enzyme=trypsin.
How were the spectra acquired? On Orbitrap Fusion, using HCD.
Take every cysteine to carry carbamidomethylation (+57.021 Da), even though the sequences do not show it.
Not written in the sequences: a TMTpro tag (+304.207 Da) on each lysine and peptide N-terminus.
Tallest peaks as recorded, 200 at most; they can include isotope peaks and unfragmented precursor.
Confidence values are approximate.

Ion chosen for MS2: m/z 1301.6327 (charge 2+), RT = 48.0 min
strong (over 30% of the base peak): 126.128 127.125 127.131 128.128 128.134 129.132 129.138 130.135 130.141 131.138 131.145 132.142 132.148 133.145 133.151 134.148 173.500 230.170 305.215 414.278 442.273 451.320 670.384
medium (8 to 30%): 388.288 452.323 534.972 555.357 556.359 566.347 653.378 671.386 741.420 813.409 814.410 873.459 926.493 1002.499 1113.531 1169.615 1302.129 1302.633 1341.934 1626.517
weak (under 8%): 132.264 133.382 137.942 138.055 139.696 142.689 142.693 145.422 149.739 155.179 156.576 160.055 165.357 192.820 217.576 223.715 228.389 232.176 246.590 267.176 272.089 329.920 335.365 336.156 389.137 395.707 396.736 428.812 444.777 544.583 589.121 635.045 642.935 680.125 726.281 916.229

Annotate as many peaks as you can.
- 451.320: y1 +K
- 566.347: y2 +D
- 653.378: y3 +S
- 813.409: y4 +C
- 926.493: y5 +I
- 1169.615: y8 +ATA
- 442.273: b1 +H
- 555.357: b2 +L
- 670.384: b3 +D
- 741.420: b4 +A
- 1113.531: b7-H2O
- 414.278: a1
- 305.215: tag ion
- 126.128: reporter
- 127.125: reporter
- 127.131: reporter
- 128.128: reporter
- 128.134: reporter
- 129.132: reporter
- 129.138: reporter
- 130.135: reporter
- 130.141: reporter
- 131.138: reporter
- 131.145: reporter
- 132.142: reporter
- 132.148: reporter
- 133.145: reporter
- 133.151: reporter
- 134.148: reporter
- 452.323: y1 isotope
- 556.359: b2 isotope
- 671.386: b3 isotope
- 814.410: y4 isotope

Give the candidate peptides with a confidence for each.
HLDACETMGNATAICSDK
Confidence: 0.99

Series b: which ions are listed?
b1, b2, b3 and b4.

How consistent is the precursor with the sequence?
The m/z should be 1301.6314 in theory, so the error is +1.0 ppm.